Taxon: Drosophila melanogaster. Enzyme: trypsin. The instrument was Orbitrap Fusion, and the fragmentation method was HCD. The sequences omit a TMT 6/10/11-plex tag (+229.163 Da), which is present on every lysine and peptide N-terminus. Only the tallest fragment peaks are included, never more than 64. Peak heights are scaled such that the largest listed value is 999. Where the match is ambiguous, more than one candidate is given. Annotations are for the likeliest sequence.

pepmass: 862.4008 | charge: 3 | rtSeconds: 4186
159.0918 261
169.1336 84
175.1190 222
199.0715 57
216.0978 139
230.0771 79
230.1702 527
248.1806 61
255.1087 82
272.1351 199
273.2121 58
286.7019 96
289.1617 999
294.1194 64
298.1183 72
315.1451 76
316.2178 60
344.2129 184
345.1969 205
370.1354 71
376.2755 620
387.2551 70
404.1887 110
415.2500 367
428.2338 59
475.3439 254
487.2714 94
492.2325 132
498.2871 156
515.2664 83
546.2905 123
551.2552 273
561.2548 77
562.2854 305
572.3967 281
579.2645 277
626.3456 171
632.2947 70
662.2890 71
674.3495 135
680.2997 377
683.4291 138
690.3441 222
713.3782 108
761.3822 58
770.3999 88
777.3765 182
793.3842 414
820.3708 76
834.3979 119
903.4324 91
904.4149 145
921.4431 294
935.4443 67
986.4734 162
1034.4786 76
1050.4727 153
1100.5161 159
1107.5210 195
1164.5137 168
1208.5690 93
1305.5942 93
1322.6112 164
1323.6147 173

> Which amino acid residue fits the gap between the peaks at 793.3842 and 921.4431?
gap=128.0589; residue=glutamine (Q); residue mass=128.0586

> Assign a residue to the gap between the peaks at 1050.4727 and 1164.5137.
The gap comes to 114.0410. The residue that fits is asparagine (N), residue mass 114.0429.

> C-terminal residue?
That is arginine (R).

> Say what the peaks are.
Imm-W 159.0918 | y1 175.1190 | internal QS 216.0978 | internal DN 230.0771 | intact tag 230.1702 | y2-NH3 272.1351 | y2 289.1617 | internal WQ 315.1451 | a1 316.2178 | b1 344.2129 | a2 387.2551 | y3 404.1887 | b2 415.2500 | b3-CH4SO 498.2871 | y4 551.2552 | b3 562.2854 | b4-CH4SO 626.3456 | y5-H2O 662.2890 | y5 680.2997 | b4 690.3441 | b5-CH4SO 713.3782 | b6-CH4SO 770.3999 | b5 777.3765 | y6 793.3842 | b6 834.3979 | y7-H2O 903.4324 | y7-NH3 904.4149 | y7 921.4431 | b7 935.4443 | b8-CH4SO 986.4734 | b8 1050.4727 | b9-CH4SO 1100.5161 | y8 1107.5210 | b9 1164.5137 | y9 1208.5690 | y10-NH3 1305.5942 | y10 1322.6112 | y10 isotope 1323.6147

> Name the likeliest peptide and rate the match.
- NAM[+15.9949]QSGTDNVNTWQIEFDNR	0.99